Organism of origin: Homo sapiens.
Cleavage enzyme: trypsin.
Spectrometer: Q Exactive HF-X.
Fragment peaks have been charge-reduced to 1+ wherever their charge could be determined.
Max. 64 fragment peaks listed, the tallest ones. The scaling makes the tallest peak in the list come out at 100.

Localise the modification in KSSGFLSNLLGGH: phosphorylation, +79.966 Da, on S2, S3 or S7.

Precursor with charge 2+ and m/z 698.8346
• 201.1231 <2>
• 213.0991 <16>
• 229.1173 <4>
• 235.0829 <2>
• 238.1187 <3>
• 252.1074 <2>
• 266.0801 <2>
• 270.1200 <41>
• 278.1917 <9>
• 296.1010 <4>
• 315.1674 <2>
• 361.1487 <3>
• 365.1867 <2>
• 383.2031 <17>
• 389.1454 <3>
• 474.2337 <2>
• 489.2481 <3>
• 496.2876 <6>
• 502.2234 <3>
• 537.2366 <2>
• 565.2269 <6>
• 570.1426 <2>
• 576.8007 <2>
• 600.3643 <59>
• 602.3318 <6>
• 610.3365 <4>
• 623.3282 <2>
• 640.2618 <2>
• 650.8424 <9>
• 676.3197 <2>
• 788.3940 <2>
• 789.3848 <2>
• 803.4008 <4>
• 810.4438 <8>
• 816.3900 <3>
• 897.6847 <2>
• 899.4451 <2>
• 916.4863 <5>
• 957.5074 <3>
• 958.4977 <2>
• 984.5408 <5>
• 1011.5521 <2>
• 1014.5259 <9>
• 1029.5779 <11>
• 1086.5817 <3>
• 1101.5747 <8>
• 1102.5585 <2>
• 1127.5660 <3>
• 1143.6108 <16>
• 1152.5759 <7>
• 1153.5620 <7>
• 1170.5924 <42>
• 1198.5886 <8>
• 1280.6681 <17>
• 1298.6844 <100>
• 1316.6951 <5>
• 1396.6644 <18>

The ion evidence from b(2) at 296.1010 and y(11) at 1101.5747 matches a modified S2 and not a modification on S3. Take y(8) at 810.4438, y(10) at 1014.5259 and y(11) at 1101.5747: this evidence fits S2 and not S7. Position of the modification: S2. Written out: KS[Phospho]SGFLSNLLGGH.

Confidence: almost certain
Fragment ions:
- y(2), 213.0991
- y(3), 270.1200
- y(4), 383.2031
- y(5), 496.2876
- y(6), 610.3365
- y(8), 810.4438
- y(9), 957.5074
- y(10), 1014.5259
- y(11), 1101.5747
- b(2), 296.1010
- b(10), 1127.5660
- y(3)-18, 252.1074
- y(12)-98, 1170.5924
- b(5)-98, 489.2481
- b(6)-98, 602.3318
- b(8)-98, 803.4008
- b(9)-98, 916.4863
- b(10)-98, 1029.5779
- b(11)-98, 1086.5817
- b(12)-98, 1143.6108
- p, 1396.6644
- int LS, 201.1231
- int LSN, 315.1674